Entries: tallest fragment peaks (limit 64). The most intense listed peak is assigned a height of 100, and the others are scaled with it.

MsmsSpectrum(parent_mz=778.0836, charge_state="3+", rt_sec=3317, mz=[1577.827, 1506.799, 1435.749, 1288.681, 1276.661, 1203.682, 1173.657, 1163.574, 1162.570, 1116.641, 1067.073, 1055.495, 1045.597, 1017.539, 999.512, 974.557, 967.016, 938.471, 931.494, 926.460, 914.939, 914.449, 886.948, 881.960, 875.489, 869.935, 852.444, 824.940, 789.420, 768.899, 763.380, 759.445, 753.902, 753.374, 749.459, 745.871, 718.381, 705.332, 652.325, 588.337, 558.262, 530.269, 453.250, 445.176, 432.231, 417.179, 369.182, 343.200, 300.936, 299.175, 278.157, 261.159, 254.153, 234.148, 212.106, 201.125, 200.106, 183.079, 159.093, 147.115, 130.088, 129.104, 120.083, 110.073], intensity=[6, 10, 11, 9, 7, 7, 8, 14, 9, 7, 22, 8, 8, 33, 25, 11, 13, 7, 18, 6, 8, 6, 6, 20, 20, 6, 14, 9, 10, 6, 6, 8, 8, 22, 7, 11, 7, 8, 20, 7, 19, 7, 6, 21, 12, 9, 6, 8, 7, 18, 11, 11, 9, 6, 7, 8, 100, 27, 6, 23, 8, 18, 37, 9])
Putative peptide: AQVTAVNAAAFDQAVSSLRPMGK
How sure: 99%
Modified residues: none | Chemical formula: C100H166N30O32S | Monoisotopic mass: 2331.2005 Da | Precursor error: +12.2 ppm | Explained intensity: 58% | Bond coverage: 17 of 22 | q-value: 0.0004 | Neutral mass: 2331.229 Da | Peptide ends: one end was not made by the enzyme | Order taken from the database: A1-Q2, S16-L18, P20-G22
Annotation:
mz,ion
200.106,b2+
120.083,Imm-F
1017.539,y20++
183.079,b2-NH3+
147.115,y1+
1067.073,y21++
881.960,y17++
875.489,y8+
299.175,b3+
129.104,y1-H2O+
931.494,y18++
967.016,y19++
432.231,y4+
1435.749,y13+
974.557,y9+
1506.799,y14+
789.420,y15++
1288.681,y12+
824.940,y16++
130.088,y1-NH3+
753.902,y14++
201.125,int(VT)
1045.597,y10+
1173.657,y11+
588.337,y5+
718.381,y13++
1577.827,y15+
453.250,b5-H2O+

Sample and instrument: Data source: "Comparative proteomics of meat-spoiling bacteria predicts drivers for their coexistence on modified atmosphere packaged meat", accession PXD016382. Sample conditions: material: bacterial cells; medium: meat simulation medium; time: exponential growth phase. Proteins were digested with trypsin. Instrument: Q Exactive HF-X (fragmentation by HCD).